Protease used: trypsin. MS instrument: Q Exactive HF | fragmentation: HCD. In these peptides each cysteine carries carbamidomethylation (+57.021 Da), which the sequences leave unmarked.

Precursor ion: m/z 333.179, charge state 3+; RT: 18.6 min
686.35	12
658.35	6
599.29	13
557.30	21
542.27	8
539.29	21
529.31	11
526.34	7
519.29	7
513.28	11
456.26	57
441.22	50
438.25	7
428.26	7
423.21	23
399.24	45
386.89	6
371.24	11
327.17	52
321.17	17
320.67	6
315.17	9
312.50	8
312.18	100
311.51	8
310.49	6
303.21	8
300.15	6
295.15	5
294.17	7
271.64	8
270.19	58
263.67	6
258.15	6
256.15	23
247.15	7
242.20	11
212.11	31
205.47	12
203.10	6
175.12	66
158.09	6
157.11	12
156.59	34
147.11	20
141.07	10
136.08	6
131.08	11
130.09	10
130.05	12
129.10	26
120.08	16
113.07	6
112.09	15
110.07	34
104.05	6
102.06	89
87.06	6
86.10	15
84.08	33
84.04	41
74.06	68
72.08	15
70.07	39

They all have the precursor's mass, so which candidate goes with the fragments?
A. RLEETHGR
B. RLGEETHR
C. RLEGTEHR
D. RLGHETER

Answer: C
Series b and y, matched ions: 6 for A, 8 for B, 13 for C and 2 for D.

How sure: 99%
Fragment ions: T immonium (74.06), E-H2O immonium (84.04), L/I immonium (86.10), E immonium (102.06), H immonium (110.07), R-NH3 immonium (112.09), y2 2+ (156.59), y1-H2O (157.11), y1-NH3 (158.09), y1 (175.12), y3-H2O 2+ (212.11), a2 (242.20), b2 (270.19), y4 2+ (271.64), y2-H2O (294.17), y2-NH3 (295.15), y5 2+ (300.15), y2 (312.18), prec-H2O 3+ (327.17), a3 (371.24), b3 (399.24), y3-H2O (423.21), a4 (428.26), b4-H2O (438.25), y3 (441.22), b4 (456.26), a5 (529.31), b5-H2O (539.29), y4 (542.27), b5 (557.30), y5 (599.29), b6 (686.35)